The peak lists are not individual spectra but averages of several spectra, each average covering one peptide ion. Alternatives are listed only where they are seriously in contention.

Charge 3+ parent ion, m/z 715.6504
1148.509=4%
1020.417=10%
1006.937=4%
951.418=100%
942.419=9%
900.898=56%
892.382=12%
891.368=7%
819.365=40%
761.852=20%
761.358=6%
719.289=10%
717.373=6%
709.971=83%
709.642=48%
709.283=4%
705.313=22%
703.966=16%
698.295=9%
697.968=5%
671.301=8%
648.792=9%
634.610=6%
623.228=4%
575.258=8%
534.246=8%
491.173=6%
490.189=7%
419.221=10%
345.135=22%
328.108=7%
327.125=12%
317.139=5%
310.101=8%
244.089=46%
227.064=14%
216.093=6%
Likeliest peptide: DQTYDLNFKEENNDGSQK (99%)
Mods: none | Calculated monoisotopic mass: 2143.9294 Da | Explained intensity: 86% | Source protein: Enolase 2 (ENO2, P42895) | Taxon: Zea mays | Residues the ladder does not order: D1-Q2, N7-F8, E11-N13, G15-K18
Fragment annotation: y4 (419.221), y5 (534.246), y8 (891.368), y9 (1020.417), y10 (1148.509), y12++ (705.313), y13++ (761.852), y14++ (819.365), y15++ (900.898), y16++ (951.418), y16+++ (634.610), b2 (244.089), b3 (345.135), b5 (623.228), y16-H2O++ (942.419), y17-NH3++ (1006.937), b2-NH3 (227.064), b3-H2O (327.125), b3-NH3 (328.108), b4-H2O (490.189), b4-NH3 (491.173), b6-NH3 (719.289), a2 (216.093), a3 (317.139), p-H2O+++ (709.642), p-NH3+++ (709.971)

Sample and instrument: Derived from Zea mays. Fragmentation type: CID.